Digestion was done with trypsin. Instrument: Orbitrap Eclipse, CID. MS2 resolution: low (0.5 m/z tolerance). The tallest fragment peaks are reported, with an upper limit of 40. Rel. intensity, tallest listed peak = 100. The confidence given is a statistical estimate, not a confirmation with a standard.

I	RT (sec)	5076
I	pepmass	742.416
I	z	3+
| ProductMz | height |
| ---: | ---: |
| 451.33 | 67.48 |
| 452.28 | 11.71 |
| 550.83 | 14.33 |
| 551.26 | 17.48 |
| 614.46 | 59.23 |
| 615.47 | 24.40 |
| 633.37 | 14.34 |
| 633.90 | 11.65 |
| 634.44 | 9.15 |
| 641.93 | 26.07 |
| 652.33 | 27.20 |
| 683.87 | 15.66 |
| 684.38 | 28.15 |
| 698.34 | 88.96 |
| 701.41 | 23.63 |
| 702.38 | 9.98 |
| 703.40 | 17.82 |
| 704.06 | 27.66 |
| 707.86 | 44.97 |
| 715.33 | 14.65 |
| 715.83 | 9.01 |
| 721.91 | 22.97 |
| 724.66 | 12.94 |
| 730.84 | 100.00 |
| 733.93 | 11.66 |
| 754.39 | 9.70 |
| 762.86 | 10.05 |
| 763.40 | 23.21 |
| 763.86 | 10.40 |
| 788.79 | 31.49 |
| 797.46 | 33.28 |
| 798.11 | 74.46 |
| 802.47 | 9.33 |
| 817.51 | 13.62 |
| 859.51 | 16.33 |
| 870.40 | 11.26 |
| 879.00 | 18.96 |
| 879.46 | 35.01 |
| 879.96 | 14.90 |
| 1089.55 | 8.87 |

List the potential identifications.
1) [+304.2071]-SLAGAITSLM[+15.9949]TGTSYK[+304.2071]: near certain

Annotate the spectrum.
451.33 [y(1)] | 452.28 [y(1) isotope] | 550.83 [b(9)-H2O++] | 614.46 [y(2)] | 615.47 [y(2) isotope] | 633.37 [b(4) or b(10)++] | 683.87 [b(11)++] | 701.41 [y(3)] | 702.38 [y(3) isotope] | 703.40 [b(12)-H2O++] | 763.40 [b(13)++] | 802.47 [y(4)] | 817.51 [b(6)] | 859.51 [y(5)] | 879.00 [b(15)-H2O++] | 1089.55 [y(7)-H2O]

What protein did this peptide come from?
Vitamin B12-dependent ribonucleotide reductase (KY5_5933, A0A291QGW1), residues 463 to 478.